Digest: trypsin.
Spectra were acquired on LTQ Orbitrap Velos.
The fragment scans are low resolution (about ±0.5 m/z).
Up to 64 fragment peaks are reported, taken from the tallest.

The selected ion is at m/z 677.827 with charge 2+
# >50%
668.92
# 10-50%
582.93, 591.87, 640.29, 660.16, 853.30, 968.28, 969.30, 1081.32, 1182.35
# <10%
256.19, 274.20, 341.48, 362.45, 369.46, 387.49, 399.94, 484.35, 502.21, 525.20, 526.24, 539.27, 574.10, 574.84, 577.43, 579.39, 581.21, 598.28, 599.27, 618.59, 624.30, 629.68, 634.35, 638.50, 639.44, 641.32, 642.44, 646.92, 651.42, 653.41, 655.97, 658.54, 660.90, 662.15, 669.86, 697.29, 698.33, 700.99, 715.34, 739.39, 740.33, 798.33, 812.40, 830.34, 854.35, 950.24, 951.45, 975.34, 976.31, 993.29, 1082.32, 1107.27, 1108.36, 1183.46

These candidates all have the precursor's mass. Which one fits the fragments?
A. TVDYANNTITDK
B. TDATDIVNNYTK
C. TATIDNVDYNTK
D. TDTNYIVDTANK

Answer: C, TATIDNVDYNTK.

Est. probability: 99%
Ion assignments:
256.19	b3-H2O
274.20	b3
484.35	b5-H2O
502.21	b5
525.20	y4
526.24	y4 isotope
582.93	y10-H2O++
591.87	y10++
599.27	b6-NH3
640.29	y5
641.32	y5 isotope
668.92	p-H2O++
697.29	b7-H2O
698.33	b7-NH3
715.34	b7
739.39	y6
740.33	y6 isotope
830.34	b8
853.30	y7
854.35	y7 isotope
968.28	y8
969.30	y8 isotope
975.34	b9-H2O
993.29	b9
1081.32	y9
1082.32	y9 isotope
1182.35	y10
1183.46	y10 isotope